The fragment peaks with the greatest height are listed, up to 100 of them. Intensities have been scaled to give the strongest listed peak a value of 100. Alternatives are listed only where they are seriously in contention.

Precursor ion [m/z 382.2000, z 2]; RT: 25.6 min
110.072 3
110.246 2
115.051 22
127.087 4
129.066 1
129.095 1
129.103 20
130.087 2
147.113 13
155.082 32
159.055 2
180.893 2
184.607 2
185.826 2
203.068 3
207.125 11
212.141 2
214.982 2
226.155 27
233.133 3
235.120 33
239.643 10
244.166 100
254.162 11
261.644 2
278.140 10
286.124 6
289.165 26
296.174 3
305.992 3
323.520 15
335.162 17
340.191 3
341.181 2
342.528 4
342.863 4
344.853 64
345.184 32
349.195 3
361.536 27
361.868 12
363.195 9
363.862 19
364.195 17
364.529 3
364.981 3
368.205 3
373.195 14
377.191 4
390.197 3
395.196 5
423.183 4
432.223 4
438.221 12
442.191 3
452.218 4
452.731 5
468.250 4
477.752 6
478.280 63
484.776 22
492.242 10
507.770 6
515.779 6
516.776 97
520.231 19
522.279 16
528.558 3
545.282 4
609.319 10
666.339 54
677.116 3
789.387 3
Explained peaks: 147.113: y1 +K, 244.166: y2 +P, 478.280: y4 +PH, 239.643: y4 2+, 609.319: y5 +M, 666.339: y6 +G, 155.082: b2 +PG, 286.124: b3 +M, 520.231: b5 +PH, 129.103: y1-H2O, 130.087: y1-NH3, 226.155: y2-H2O, 364.195: y3-NH3, 127.087: a2, 492.242: a5, 373.195: p-H2O 2+, 423.183: internal GMPH, 110.072: imm. H
Interpretation: PGMPHPK - high, 95%
Cleavages seen: 5 of 6
Protein match: PILR alpha-associated neural protein (PIANP, Q8IYJ0)
Location: 261-267
Residues the ladder does not order: P4-H5

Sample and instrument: Sample from Homo sapiens. The proteins underwent trypsin digestion. Dissociation method: HCD.